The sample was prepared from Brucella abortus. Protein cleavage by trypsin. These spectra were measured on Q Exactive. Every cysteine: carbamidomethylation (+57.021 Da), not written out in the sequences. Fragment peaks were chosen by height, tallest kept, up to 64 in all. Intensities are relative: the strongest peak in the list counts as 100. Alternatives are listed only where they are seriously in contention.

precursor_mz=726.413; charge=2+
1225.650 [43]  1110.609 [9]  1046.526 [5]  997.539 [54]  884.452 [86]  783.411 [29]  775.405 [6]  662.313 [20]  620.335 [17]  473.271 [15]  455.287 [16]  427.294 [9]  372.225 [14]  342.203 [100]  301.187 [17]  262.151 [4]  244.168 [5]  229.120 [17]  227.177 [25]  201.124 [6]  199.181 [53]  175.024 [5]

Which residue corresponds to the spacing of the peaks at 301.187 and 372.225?
Peak-to-peak difference 71.038; matches alanine (A), residue mass 71.037.

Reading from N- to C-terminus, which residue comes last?
Lysine (K).

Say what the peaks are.
a(2) (199.181), int LD-28 (201.124), b(2) (227.177), int LD (229.120), y(2) (244.168), y(3) (301.187), b(3) (342.203), y(4) (372.225), a(4) (427.294), b(4) (455.287), y(5) (473.271), y(6) (620.335), y(7) (783.411), y(8) (884.452), y(9) (997.539), y(11) (1225.650)

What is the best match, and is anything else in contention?
LLDLITYFTAGPK (prob. 99%)

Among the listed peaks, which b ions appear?
b2, b3 and b4.

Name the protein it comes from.
Ribosome-binding ATPase YchF (ychF, Q57BY0), residues 280 to 292.

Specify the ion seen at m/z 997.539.
At m/z 997.539 the ion is y(9), which denotes the last 9 residues (ITYFTAGPK), charge 1+.

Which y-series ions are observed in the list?
y2, y3, y4, y5, y6, y7, y8, y9 and y11.